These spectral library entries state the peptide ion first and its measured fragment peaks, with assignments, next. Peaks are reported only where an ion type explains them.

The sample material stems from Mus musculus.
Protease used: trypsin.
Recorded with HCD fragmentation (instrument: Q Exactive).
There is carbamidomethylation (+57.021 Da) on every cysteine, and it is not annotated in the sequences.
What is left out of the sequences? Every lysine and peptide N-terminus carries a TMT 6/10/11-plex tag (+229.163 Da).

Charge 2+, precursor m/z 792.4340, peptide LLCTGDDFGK
1. 120.081	2 [imm F]
2. 230.170	100 [cleaved tag]
3. 315.259	25 [a1+]
4. 343.254	47 [b1+]
5. 376.276	13 [y1+]
6. 428.344	5 [a2+]
7. 433.297	13 [y2+]
8. 456.338	19 [b2+]
9. 580.366	32 [y3+]
10. 588.375	5 [a3+]
11. 616.369	9 [b3+]
12. 689.421	3 [a4+]
13. 695.393	14 [y4+]
14. 717.417	2 [b4+]
15. 774.436	2 [b5+]
16. 783.922	2 [precursor-NH3++]
17. 810.419	2 [y5+]
18. 867.441	6 [y6+]
19. 889.465	10 [b6+]
20. 968.489	5 [y7+]
21. 1004.492	13 [b7+]
22. 1111.499	2 [y8-NH3+]
23. 1128.521	4 [y8+]
24. 1151.562	2 [b8+]
25. 1208.581	1 [b9+]
26. 1241.603	4 [y9+]
Conf.: 99%

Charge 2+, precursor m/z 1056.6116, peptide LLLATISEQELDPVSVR
1. 112.087	1 [imm R-NH3]
2. 158.093	4 [y1-NH3+]
3. 159.113	5 [int. VS-CO]
4. 169.134	7 [int. PV-CO]
5. 175.119	16 [y1+]
6. 187.108	5 [int. VS]
7. 197.129	5 [int. PV]
8. 230.170	51 [cleaved tag]
9. 257.161	1 [y2-NH3+]
10. 258.109	1 [int. EQ]
11. 266.150	4 [int. PVS-H2O]
12. 274.187	2 [y2+]
13. 284.161	6 [int. PVS]
14. 315.260	19 [a1+]
15. 343.254	42 [b1+]
16. 344.193	5 [y3-NH3+]
17. 361.219	3 [y3+]
18. 383.229	1 [int. PVSV]
19. 428.344	6 [a2+]
20. 456.338	39 [b2+]
21. 539.331	4 [y5-H2O+]
22. 540.312	5 [y5-NH3+]
23. 541.428	3 [a3+]
24. 557.341	100 [y5+]
25. 569.423	24 [b3+]
26. 640.460	15 [b4+]
27. 713.513	1 [a5+]
28. 723.497	7 [b5-H2O+]
29. 741.508	9 [b5+]
30. 785.452	1 [y7+]
31. 836.581	5 [b6-H2O+]
32. 854.591	3 [b6+]
33. 941.624	2 [b7+]
34. 1052.660	1 [b8-H2O+]
35. 1258.628	2 [y11+]
36. 1259.632	2 [y11+ iso1]
37. 1472.761	1 [y13+]
38. 1473.759	2 [y13+ iso1]
39. 1543.800	2 [y14+]
40. 1544.798	2 [y14+ iso1]
41. 1555.873	1 [b12+]
42. 1556.883	2 [b12+ iso1]
Conf.: 99%

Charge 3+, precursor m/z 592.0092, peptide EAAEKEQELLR
1. 102.056	16 [imm E]
2. 112.087	8 [imm R-NH3]
3. 157.109	6 [y1-H2O+]
4. 158.093	20 [y1-NH3+]
5. 175.119	100 [y1+]
6. 201.087	4 [int. AE]
7. 230.171	80 [cleaved tag]
8. 240.098	7 [int. EQ-H2O]
9. 258.109	5 [int. EQ]
10. 271.177	9 [y2-NH3+]
11. 288.203	6 [y2+]
12. 331.219	15 [a1+]
13. 359.213	25 [b1+]
14. 401.288	23 [y3+]
15. 430.251	16 [b2+]
16. 487.310	5 [int. EK]
17. 494.299	21 [b5++]
18. 501.289	14 [b3+]
19. 558.820	26 [b6++]
20. 572.847	10 [y7++]
21. 622.849	30 [b7++]
22. 630.331	18 [b4+]
23. 658.388	14 [y5+]
24. 687.370	57 [b8++]
25. 708.406	16 [y10++]
26. 743.911	16 [b9++]
27. 744.412	17 [int. EKEQ]
Conf.: 99%